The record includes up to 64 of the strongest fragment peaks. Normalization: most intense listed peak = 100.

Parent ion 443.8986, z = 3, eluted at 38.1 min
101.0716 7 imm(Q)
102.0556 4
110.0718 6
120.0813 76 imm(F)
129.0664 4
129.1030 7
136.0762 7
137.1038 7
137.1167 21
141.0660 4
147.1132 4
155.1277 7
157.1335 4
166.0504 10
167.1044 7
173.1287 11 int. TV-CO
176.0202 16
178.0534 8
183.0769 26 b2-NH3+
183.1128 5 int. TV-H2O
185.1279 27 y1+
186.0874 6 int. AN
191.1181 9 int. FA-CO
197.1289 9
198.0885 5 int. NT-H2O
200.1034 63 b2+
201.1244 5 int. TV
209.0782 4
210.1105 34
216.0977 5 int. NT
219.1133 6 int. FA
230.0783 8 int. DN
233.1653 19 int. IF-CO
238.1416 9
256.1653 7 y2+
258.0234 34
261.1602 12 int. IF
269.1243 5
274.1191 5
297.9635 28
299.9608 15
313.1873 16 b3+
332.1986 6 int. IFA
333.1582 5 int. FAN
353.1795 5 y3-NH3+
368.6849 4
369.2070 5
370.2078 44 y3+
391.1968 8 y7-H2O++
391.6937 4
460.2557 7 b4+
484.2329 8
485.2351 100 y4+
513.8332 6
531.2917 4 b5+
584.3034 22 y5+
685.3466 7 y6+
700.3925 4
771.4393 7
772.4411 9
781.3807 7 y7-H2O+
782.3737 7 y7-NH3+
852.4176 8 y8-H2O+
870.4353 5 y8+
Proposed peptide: AQIFANTVDNAR[+10.0083]
Estimated confidence: 0.99
Close rivals: none
PTMs: a heavy SILAC label on R12
Theoretical neutral mass: 1328.6712 Da
Intensity explained: 64%
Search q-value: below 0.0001
Protein: Keratin, type I cytoskeletal 18 (KRT18, P05783)

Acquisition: Conditions of this sample: organism: Homo sapiens; hepatitis C virus; strain: Huh7.5; material: cell lysate streptavidin pull-down; extract: biotinylated proteins, streptavidin enrichment, in-gel trypsin digest. Digestion was done with trypsin. Instrument: Q Exactive, HCD.